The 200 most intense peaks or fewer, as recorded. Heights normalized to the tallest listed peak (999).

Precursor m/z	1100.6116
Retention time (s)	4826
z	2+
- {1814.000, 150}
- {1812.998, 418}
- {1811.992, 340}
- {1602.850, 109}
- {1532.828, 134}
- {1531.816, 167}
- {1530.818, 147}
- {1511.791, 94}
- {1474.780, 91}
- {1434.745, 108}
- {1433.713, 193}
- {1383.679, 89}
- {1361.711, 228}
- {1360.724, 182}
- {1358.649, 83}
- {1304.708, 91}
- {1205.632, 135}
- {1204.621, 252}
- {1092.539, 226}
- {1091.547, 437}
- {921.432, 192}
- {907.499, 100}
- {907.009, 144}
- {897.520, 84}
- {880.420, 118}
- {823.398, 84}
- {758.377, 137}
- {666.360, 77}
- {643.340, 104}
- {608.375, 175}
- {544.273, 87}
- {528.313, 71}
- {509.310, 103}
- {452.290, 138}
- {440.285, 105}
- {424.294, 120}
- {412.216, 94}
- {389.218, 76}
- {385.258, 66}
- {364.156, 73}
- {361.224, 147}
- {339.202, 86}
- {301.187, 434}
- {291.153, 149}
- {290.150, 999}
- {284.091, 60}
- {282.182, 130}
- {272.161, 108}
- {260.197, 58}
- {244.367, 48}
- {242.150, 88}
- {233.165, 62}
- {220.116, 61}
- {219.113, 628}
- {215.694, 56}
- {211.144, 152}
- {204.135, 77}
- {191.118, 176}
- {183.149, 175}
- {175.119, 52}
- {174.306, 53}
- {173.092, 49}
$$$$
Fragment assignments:
  183.149 internal-PL-28
  191.118 a2
  204.135 y2
  211.144 internal-PL
  219.113 b2
  220.116 b2 13C
  242.150 internal-AAV
  282.182 internal-PLA
  290.150 b3
  291.153 b3 13C
  301.187 y3
  339.202 internal-AAVP
  361.224 a4
  389.218 b4
  412.216 y4-18
  452.290 internal-PLAGL
  509.310 internal-PLAGLG
  544.273 y5
  643.340 y6
  897.520 b10
  921.432 y8
  1091.547 y10
  1204.621 y11
  1205.632 y11 13C
  1360.724 y13
  1530.818 y15
  1531.816 y15 13C
  1532.828 y15 13C2
  1811.992 y18
  1812.998 y18 13C
  1814.000 y18 13C2
Assignment: FAAVPLAGLGVIGIYDVNEPGK, 99%
Modified residues: none | Molecular formula: C103H162N24O29 | Precursor error: +6.7 ppm | Backbone bonds with an ion: 13 of 21 | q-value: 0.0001 | Residues whose order the peaks leave open: F1-A2, P5-A7, G8-L9, G13-I14, Y15-D16, N18-E19, G21-K22

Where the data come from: The sample was digested using trypsin. The experiment used HCD for fragmentation.